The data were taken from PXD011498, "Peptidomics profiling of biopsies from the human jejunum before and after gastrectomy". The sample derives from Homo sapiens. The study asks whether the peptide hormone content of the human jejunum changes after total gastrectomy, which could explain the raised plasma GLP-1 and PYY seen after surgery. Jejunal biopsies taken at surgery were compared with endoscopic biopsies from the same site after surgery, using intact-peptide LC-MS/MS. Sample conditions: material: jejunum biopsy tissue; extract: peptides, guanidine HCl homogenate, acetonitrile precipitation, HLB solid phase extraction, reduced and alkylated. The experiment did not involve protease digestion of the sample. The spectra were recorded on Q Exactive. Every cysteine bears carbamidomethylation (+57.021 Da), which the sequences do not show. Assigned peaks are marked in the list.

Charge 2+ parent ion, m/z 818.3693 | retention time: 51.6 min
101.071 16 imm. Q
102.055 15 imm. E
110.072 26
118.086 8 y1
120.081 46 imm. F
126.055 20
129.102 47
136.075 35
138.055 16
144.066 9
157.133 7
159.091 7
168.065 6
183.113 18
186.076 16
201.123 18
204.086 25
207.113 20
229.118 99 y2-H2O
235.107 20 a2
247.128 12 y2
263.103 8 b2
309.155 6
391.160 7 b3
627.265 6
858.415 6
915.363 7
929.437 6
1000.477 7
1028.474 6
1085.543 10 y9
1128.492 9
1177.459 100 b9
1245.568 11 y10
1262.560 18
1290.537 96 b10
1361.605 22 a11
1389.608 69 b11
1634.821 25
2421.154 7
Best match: DFQCPREEDIVEV, almost certain
PTMs: only the fixed ones | Formula: C69H106N18O26S | Calculated monoisotopic mass: 1634.7246 Da | Backbone bonds with an ion: 7 of 12 | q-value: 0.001 | Residues whose order the peaks leave open: D1-F2, P5-D9